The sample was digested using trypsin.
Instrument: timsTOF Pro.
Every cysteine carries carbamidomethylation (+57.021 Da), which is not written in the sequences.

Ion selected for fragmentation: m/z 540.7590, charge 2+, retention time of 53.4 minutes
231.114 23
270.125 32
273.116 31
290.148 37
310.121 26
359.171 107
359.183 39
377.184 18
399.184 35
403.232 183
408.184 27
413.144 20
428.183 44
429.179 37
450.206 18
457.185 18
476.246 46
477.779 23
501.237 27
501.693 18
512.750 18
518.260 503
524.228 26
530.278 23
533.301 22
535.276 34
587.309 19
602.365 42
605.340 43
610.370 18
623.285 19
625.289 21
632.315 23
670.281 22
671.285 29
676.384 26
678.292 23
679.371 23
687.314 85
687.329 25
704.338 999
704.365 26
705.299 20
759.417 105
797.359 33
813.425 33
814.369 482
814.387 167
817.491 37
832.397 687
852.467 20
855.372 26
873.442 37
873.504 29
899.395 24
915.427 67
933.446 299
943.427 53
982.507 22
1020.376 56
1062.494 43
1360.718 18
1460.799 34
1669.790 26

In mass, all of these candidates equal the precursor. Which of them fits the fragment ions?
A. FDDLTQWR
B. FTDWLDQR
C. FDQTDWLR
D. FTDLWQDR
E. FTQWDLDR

FTQWDLDR, option E. The b and y ion matches total 1 for A, 3 for B, 1 for C, 4 for D and 8 for E.

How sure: almost certain
Annotation: 704.338 -> y5; 832.397 -> y6; 518.260 -> y4; 933.446 -> y7; 403.232 -> y3; 814.387 -> y6-H2O; 359.171 -> b3-H2O; 687.314 -> y5-NH3; 915.427 -> y7-H2O; 290.148 -> y2; 501.237 -> y4-NH3; 231.114 -> b2-H2O; 678.292 -> b5; 377.184 -> b3